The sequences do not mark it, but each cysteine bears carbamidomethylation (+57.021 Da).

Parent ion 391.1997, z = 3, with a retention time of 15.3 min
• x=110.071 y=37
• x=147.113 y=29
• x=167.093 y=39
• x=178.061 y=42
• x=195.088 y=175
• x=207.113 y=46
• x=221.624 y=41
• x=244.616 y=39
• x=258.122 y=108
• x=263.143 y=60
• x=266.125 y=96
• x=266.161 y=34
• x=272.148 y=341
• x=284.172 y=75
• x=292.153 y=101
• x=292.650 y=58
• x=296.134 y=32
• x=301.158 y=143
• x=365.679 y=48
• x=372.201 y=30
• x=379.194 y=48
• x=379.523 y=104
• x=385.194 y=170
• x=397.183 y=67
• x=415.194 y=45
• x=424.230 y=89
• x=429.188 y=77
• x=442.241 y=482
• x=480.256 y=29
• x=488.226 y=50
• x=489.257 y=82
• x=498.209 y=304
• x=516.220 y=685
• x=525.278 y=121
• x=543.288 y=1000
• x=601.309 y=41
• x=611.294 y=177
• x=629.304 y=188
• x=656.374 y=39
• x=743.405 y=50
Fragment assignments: 147.11 = y1, 284.17 = y2, 442.24 = y4, 221.62 = y4^2, 543.29 = y5, 272.15 = y5^2, 656.37 = y6, 743.41 = y7, 489.26 = y9^2, 195.09 = b2, 266.13 = b3, 429.19 = b4, 516.22 = b5, 629.30 = b6, 365.68 = b7^2, 266.16 = y2-18, 424.23 = y4-18, 525.28 = y5-18, 263.14 = y5-18^2, 498.21 = b5-18, 611.29 = b6-18, 167.09 = a2, 488.23 = a5, 601.31 = a6, 385.19 = parent-18^3, 296.13 = int GTH, 397.18 = int TGTH, 110.07 = immonium H
Proposed peptide: GHAYSITGTHK
Posterior probability: 99%
Alternative assignments: nothing close
Calculated mass: 1170.5782 Da
Error: -0.8 ppm
Matched intensity: 85%
Bonds covered: 8 of 10

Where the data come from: Sample conditions: run type: standard. The peptide ions were fragmented by HCD. Material: synthetic peptides.